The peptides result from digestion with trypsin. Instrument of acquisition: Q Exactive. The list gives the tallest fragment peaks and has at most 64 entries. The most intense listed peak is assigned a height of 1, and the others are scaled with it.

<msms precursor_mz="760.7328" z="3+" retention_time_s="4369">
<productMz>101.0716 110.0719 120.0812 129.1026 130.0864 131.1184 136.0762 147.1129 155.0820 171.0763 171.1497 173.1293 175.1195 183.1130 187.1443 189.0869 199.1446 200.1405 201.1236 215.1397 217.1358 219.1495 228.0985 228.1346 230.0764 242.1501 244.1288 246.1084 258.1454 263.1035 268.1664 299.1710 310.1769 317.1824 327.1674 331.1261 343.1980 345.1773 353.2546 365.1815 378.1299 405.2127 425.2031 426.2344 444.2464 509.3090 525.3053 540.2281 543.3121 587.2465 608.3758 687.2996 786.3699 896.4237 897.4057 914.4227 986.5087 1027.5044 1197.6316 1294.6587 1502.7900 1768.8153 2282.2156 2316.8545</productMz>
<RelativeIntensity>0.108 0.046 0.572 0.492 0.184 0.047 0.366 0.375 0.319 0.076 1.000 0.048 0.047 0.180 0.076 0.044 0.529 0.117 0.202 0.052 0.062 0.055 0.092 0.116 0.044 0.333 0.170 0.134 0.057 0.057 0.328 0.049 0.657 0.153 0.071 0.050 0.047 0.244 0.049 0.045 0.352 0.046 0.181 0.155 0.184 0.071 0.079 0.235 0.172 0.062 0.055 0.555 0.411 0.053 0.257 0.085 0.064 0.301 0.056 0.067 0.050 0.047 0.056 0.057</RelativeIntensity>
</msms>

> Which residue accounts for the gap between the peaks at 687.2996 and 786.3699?
It works out to 99.0703, which fits valine (V) (residue mass 99.0684).

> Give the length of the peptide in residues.
The peptide is 21 residues long.

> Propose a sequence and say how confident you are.
1. VVTSGVITDNPGLLQVFDDYK, confident

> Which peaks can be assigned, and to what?
  101.0716 imm Q
  120.0812 imm F
  129.1026 y1-H2O
  130.0864 y1-NH3
  136.0762 imm Y
  147.1129 y1
  155.0820 int(PG)
  171.0763 int(TS-H2O)
  171.1497 a2
  173.1293 int(VT-CO)
  183.1130 int(VT-H2O)
  187.1443 int(IT-CO)
  189.0869 int(TS)
  199.1446 b2
  200.1405 int(QV-CO)
  201.1236 int(VT)
  215.1397 int(IT)
  228.0985 int(TSG-H2O)
  228.1346 int(QV)
  230.0764 int(DN)
  242.1501 int(LQ)
  244.1288 int(SGV)
  246.1084 int(TSG)
  263.1035 int(FD)
  268.1664 int(PGL)
  310.1769 y2
  331.1261 int(TDN)
  345.1773 int(VTSG)
  378.1299 int(FDD)
  425.2031 y3
  426.2344 b5-H2O
  444.2464 b5
  509.3090 int(PGLLQ)
  525.3053 b6-H2O
  540.2281 y4
  543.3121 b6
  608.3758 int(PGLLQV)
  687.2996 y5
  786.3699 y6
  896.4237 y7-H2O
  897.4057 y7-NH3
  914.4227 y7
  986.5087 b10
  1027.5044 y8
  1197.6316 y10
  1294.6587 y11